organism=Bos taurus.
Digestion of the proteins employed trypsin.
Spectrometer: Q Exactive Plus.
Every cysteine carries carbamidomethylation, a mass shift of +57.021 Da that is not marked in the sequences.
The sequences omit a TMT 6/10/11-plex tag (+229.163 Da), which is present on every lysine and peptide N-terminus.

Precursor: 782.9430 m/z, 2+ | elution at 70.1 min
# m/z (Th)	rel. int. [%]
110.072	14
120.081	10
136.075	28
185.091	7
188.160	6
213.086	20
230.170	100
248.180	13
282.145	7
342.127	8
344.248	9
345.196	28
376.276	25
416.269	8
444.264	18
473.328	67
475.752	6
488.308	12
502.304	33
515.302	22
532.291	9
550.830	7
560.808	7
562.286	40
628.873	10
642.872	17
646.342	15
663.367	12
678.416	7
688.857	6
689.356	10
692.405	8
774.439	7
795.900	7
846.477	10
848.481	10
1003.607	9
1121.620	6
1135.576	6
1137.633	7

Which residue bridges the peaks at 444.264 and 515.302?
The step is 71.038; alanine (A) has residue mass 71.037 and matches it.

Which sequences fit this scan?
DVAMKPPSVY
Est. probability: 99%
Other candidates: nothing close

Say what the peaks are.
230.170 (cleaved tag) | 562.286 (y5+) | 502.304 (b5++) | 345.196 (b1+) | 136.075 (Imm-Y) | 515.302 (b3+) | 444.264 (b2+) | 642.872 (b8++) | 646.342 (b4+) | 1003.607 (b5+) | 416.269 (a2+) | 692.405 (b9++) | 550.830 (b6++) | 282.145 (PPS internal) | 1121.620 (y8+)

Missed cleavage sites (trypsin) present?
The peptide contains none.

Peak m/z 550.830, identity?
m/z 550.830: b6++, the first 6 residues (DVAMKP), charge 2+.